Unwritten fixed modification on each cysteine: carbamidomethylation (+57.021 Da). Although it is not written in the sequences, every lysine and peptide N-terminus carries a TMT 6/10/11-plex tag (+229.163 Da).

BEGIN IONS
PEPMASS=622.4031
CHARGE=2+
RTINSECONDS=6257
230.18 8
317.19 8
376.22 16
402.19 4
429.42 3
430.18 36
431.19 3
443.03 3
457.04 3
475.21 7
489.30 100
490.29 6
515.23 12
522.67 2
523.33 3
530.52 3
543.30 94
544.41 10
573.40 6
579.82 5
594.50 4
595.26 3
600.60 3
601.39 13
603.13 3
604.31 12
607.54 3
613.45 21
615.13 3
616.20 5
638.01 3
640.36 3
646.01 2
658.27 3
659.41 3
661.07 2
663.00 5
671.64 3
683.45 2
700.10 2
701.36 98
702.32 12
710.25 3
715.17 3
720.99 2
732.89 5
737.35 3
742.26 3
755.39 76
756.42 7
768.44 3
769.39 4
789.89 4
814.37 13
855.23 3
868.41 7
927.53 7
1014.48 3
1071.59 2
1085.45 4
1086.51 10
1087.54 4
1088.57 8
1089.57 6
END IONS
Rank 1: SLIPDIK (very strong, 99%)
Mods: only the fixed ones | Theoretical neutral mass: 1242.7953 Da | Intensity explained: 76% | Bonds covered: 6 of 6 | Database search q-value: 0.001 | Source protein: Apoptotic chromatin condensation inducer in the nucleus (ACIN1, Q9UKV3) | Precursor neutral mass: 1242.792 Da
Identified fragments: 317.19 b1; 376.22 y1; 402.19 a2; 430.18 b2; 431.19 b2 M+1; 489.30 y2; 490.29 y2 M+1; 515.23 a3; 543.30 b3; 544.41 b3 M+1; 604.31 y3; 613.45 precursor-H2O++; 640.36 b4; 683.45 y4-H2O; 701.36 y4; 702.32 y4 M+1; 737.35 b5-H2O; 755.39 b5; 756.42 b5 M+1; 814.37 y5; 868.41 b6; 927.53 y6

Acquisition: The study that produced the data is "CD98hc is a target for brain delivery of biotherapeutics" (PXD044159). Organism: Homo sapiens. Peptides were produced with trypsin as the protease. Which instrument and fragmentation? Orbitrap Fusion and CID. Fragment masses are of low resolution, good to about 0.5 m/z.